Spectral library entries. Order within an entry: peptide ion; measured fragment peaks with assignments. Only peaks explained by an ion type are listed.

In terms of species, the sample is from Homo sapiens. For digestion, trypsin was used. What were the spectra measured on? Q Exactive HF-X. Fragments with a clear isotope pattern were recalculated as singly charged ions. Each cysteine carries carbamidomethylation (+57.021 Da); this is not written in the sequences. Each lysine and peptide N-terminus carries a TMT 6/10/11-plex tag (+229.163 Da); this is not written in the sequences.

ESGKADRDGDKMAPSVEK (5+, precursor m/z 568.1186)
230.170	50	cleaved tag
376.275	65	y1+
505.318	78	y2+
564.515	12	parent-H2O^5
604.386	26	y3+
665.400	8	y8-H2O++
691.420	28	y4+
788.472	49	y5+
1046.589	31	b6+
1317.716	19	b8+
1347.807	26	y8+
1489.764	73	b10+
1519.856	10	y10+
1790.985	23	y12+
1829.995	31	b11-NH3+
1847.025	7	b11+
1950.067	27	a12+
1961.035	14	b12-NH3+
1978.063	31	b12+
2021.103	65	a13+
2049.099	67	b13+
2146.149	37	b14+
2205.190	54	a15+
2215.172	46	b15-H2O+
2233.184	100	b15+
2304.259	58	a16+
2332.252	20	b16+
2433.303	7	a17+
2461.293	26	b17+
Confidence: high, 99%

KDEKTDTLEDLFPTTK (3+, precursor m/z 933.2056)
120.081	1	Imm-F
199.108	1	internal PT
230.170	18	cleaved tag
376.276	7	y1+
477.323	7	y2+
517.295	2	y7-NH3++
578.371	4	y3+
587.428	2	b1+
657.415	1	y4-H2O+
675.424	51	y4+
702.456	6	b2+
822.492	12	y5+
831.498	1	b3+
935.576	9	y6+
1050.601	3	y7+
1160.761	1	a4+
1179.645	2	y8+
1188.752	2	b4+
1289.804	1	b5+
1393.774	4	y10+
1404.830	37	b6+
1487.869	1	b7-H2O+
1505.880	4	b7+
1590.967	4	a8+
1618.961	3	b8+
1720.006	2	a9+
1748.004	9	b9+
1845.020	3	b10-H2O+
1863.031	63	b10+
1948.122	3	a11+
1958.102	1	b11-H2O+
1976.115	22	b11+
2078.158	2	y14-H2O+
2095.185	6	a12+
2123.183	20	b12+
2797.601	100	parent+
Confidence: high, 99%

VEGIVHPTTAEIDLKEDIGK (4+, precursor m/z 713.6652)
110.071	100	Imm-H
171.113	9	internal GI
173.092	5	internal TA
181.097	8	internal PT-H2O
199.108	6	internal PT
201.087	4	internal AE
230.171	80	cleaved tag
235.119	10	internal HP
282.146	8	internal EGI-H2O
300.156	4	internal EGI
301.244	8	a1+
302.135	4	internal TAE
329.239	14	b1+
376.276	25	y1+
433.298	15	y2+
458.282	14	b2+
487.308	4	a3+
515.304	52	b3+
546.382	20	y3+
600.392	33	a4+
628.388	81	b4+
661.408	7	y4+
699.462	9	a5+
715.421	4	internal DLKE
727.457	56	b5+
769.430	7	b17+++
790.453	9	y5+
836.518	4	a6+
864.516	11	b6+
1147.708	6	y6+
1260.796	22	y7+
1375.819	9	y8+
1488.906	6	y9+
1790.025	5	y12+
Confidence: high, 99%

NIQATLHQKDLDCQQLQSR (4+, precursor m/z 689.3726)
101.071	15	Imm-Q
110.071	100	Imm-H
133.043	13	Imm-C(cam)
175.119	34	y1+
230.170	69	cleaved tag
262.151	14	y2+
344.213	21	b1+
390.209	18	y3+
457.297	40	b2+
503.293	35	y4+
585.356	69	b3+
601.353	14	internal QKD
631.353	24	y5+
656.393	55	b4+
739.430	24	b5-H2O+
757.441	69	b5+
852.515	20	b6-H2O+
870.526	39	b6+
919.442	55	y7+
1034.468	28	y8+
1135.644	13	b8+
1147.554	22	y9+
1492.899	16	b9+
1607.928	56	b10+
1619.835	38	y11+
1730.876	42	y12-NH3+
1747.895	65	y12+
1836.038	51	b12+
1867.931	18	y13-NH3+
1884.951	89	y13+
2252.188	13	b15+
Confidence: high, 99%